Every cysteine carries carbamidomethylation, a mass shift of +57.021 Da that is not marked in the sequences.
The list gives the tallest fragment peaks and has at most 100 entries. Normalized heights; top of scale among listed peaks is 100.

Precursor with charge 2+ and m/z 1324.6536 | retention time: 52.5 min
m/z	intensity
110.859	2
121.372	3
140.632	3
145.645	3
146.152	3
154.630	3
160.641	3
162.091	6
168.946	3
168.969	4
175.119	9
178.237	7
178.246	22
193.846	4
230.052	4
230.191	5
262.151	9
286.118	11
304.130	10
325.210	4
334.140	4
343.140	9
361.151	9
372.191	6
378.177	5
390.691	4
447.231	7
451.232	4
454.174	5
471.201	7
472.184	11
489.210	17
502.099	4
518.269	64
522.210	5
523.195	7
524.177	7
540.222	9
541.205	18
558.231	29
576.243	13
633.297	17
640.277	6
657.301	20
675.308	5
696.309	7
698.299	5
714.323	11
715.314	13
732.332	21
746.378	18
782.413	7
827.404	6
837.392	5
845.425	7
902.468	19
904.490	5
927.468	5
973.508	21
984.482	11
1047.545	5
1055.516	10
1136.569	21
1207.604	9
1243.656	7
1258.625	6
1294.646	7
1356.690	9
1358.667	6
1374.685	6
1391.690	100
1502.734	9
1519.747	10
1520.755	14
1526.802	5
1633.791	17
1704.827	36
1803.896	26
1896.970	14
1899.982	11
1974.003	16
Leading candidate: (ac)-FNGQSVGIVANQPSAYAGVLDANASR
Est. probability: 55%
Runners-up: something else 45%
Neutral mass: 2647.293 Da
Fragment assignments:
ion	m/z
a(1)	162.091
y(1)	175.119
y(2)	262.151
b(2)-H2O	286.118
b(2)	304.130
b(3)-H2O	343.140
b(3)	361.151
int(GQSV)	372.191
y(4)	447.231
b(4)-H2O	471.201
b(4)-NH3	472.184
b(4)	489.210
y(5)	518.269
b(5)-H2O	558.231
b(5)	576.243
y(6)	633.297
b(6)-H2O	657.301
b(6)	675.308
b(7)-H2O	714.323
b(7)	732.332
y(7)	746.378
b(8)-H2O	827.404
y(9)	902.468
y(10)	973.508
y(11)	1136.569
y(12)	1207.604
y(13)	1294.646
y(14)	1391.690
y(15)-NH3	1502.734
y(15)	1519.747
y(15) M+1	1520.755
y(16)	1633.791
y(17)	1704.827
y(20)	1974.003

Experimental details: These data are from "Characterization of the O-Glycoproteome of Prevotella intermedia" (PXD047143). Species of origin: Prevotella intermedia ATCC 25611 = DSM 20706. The sample: strain: ATCC 25611. Peptides were generated by digestion with trypsin. Measured on Orbitrap Fusion Lumos (HCD).